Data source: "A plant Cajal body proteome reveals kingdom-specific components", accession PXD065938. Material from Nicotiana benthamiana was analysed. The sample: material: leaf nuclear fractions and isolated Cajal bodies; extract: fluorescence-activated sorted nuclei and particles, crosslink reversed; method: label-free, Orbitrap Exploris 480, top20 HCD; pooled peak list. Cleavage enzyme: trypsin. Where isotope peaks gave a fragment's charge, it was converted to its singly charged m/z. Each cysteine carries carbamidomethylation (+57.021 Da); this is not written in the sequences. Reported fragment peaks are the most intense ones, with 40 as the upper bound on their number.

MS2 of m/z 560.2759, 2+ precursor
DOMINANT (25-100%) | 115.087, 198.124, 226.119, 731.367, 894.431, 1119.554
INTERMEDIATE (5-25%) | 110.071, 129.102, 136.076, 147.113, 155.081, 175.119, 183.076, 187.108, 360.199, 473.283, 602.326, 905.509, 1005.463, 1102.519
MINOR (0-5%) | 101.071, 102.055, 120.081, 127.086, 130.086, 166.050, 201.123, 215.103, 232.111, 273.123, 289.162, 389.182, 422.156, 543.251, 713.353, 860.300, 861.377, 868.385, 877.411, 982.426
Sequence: (+26.02)-AQYEEIANR, 85% or anything else, 15%
Mods: an acetaldehyde adduct on the N-terminus; Calculated mass: 1118.5356 Da; Matched intensity: 62%; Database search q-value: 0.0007; Protein: Keratin, type II cytoskeletal 5 (KRT5, P13647); Residues the ladder does not order: A1-Q2
Assignments:
ion	m/z
y7	894.431
b2	226.119
y6	731.367
a2	198.124
y5	602.326
y4	473.283
y1	175.119
y8-17	1005.463
y3	360.199
immonium Y	136.076
y6-18	713.353
b3	389.182
y7-17	877.411
immonium Q	101.071
y2	289.162
YEE internal	422.156
immonium E	102.055